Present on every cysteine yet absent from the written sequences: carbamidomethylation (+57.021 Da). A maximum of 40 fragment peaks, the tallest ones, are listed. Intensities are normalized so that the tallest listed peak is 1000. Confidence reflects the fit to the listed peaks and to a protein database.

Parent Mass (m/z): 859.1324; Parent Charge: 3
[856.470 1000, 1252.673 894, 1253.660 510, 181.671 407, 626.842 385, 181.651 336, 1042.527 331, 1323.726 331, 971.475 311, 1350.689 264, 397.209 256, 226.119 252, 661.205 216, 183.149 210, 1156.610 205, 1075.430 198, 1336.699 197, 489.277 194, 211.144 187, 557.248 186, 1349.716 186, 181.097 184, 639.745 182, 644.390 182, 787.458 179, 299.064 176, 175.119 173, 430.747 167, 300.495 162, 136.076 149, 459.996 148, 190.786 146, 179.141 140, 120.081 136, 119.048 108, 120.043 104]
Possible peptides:
1. ATAITPGLESPTIAPLADPDWVAIR - 90%
Modified residues: none | Molecular formula: C117H187N29O36 | Monoisotopic mass: 2574.3694 Da | Error: +2.3 ppm | Share of listed intensity explained: 40% | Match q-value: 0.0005 | Residues the ladder does not order: A1-I13, P15-L16, A17-D18, P19-D20, W21-I24
Peak assignments:
ion	m/z
y1	175.12
b3-H2O	226.12
int(PGLE)	397.21
y11²⁺	626.84
y5	644.39
y7	856.47
y9	1042.53
b13	1252.67
b14	1323.73

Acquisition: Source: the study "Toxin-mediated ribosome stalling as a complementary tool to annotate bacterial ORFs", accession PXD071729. Sample species: Mycobacterium tuberculosis H37Rv. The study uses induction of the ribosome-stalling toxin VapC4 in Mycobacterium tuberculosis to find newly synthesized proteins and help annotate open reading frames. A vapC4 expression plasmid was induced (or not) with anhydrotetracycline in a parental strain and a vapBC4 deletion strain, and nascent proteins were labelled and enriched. Digestion: trypsin. Instrument of acquisition: Orbitrap Eclipse.